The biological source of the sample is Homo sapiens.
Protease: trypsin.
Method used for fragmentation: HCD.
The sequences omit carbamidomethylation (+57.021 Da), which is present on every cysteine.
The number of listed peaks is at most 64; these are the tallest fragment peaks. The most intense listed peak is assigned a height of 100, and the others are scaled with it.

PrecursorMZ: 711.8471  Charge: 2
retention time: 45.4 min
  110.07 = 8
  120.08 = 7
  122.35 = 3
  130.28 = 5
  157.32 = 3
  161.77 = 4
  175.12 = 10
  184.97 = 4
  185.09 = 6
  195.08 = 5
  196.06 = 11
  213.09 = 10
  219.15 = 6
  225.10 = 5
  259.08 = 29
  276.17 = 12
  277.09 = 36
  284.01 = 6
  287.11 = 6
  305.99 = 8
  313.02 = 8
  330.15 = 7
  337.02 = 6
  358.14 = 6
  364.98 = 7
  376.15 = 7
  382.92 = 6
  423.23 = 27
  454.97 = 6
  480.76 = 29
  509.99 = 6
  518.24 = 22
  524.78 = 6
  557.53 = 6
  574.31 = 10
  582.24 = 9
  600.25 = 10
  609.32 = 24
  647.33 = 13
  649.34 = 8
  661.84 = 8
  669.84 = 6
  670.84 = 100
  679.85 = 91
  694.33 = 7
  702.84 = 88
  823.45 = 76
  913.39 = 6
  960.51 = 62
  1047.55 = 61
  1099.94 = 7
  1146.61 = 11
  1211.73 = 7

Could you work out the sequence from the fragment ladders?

Precursor at m/z 711.8471 and 2+, hence neutral mass 1421.680 Da.

Here is the y series, read from the C-terminus and starting from water plus a proton (19.018):
y1 175.12: +156.10 = R
y2 276.17: +101.05 = T
y3 423.23: +147.06 = F
y4 609.32: +186.09 = W
y6 823.45: +214.13 = a mass that would fit L/I + T
y7 960.51: +137.06 = H
y8 1047.55: +87.04 = S
y9 1146.61: +99.06 = V
Subtracting the last y ion from MH+: 276.08 = a mass that would fit E + M(+15.99)

b ions: N-terminus first, starting mass one proton (1.007):
b2 277.09: +276.08 = a mass that would fit E + M(+15.99)
b3 376.15: +99.06 = V
b5 600.25: +224.10 = a mass that would fit H + S

Result: [gap 276.08]VSH[gap 214.13]WFTR, incomplete where a mass is shown.

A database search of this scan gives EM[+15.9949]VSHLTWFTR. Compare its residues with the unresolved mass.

EM[+15.9949] weighs 276.078, for the gap of 276.08.
LT weighs 214.132, for the gap of 214.13.
Peptide mass: 1421.676 Da (calculated).

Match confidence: secure
Labelled peaks:
y1 175.12
y2 276.17
y3 423.23
y4 609.32
y6 823.45
y7 960.51
y7²⁺ 480.76
y8 1047.55
y9 1146.61
y10²⁺ 647.33
b2 277.09
b3 376.15
b5 600.25
b2-CH4SO 213.09
b2-H2O 259.08
b3-H2O 358.14
b5-H2O 582.24
p-CH4SO²⁺ 679.85
p-H2O²⁺ 702.84
int SH 225.10
Imm-H 110.07
Imm-F 120.08